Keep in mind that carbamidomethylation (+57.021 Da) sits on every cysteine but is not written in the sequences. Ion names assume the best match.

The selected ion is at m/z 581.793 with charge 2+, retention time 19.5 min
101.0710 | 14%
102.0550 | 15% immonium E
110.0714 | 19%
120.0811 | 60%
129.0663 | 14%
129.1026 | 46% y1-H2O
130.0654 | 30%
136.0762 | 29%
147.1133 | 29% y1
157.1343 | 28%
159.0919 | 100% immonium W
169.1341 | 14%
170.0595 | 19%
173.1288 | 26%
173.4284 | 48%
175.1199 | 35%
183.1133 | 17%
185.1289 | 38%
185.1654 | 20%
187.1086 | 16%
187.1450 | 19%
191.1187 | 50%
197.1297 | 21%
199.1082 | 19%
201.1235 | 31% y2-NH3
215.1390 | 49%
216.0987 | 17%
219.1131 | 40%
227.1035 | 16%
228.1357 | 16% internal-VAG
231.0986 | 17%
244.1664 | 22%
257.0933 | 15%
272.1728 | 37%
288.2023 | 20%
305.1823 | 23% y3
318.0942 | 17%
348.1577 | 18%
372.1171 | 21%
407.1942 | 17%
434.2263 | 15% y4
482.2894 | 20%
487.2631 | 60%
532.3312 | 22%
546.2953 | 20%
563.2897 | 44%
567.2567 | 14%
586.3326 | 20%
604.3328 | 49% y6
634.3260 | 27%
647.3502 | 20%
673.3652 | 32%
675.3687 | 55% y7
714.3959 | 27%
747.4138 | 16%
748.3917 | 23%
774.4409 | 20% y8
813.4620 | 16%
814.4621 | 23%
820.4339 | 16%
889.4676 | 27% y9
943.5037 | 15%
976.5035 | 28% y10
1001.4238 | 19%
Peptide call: WSDVAGLESAK
Probability: 0.99
Chemical formula: C51H79N13O18; Explained intensity: 26%; Bonds covered: 8 of 10; From protein: Protein SUPPRESSOR OF K(+) TRANSPORT GROWTH DEFECT 1 (SKD1, Q9ZNT0); Location: 131-141; Species: Arabidopsis thaliana; Measured neutral mass: 1161.571 Da; Order taken from the database: G6-L7, S9-A10

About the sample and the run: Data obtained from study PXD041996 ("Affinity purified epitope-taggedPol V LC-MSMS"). Sample: Arabidopsis thaliana. Experimental condition: strain: T87 cell line; material: cultured cells; genotype: stably expressing 3xFLAG-10xHis-NRPE1 and GFP; extract: anti-FLAG affinity purified Pol V complex; medium: JPL3 medium. The proteins had been digested by trypsin. Instrument and fragmentation method: Q Exactive, HCD.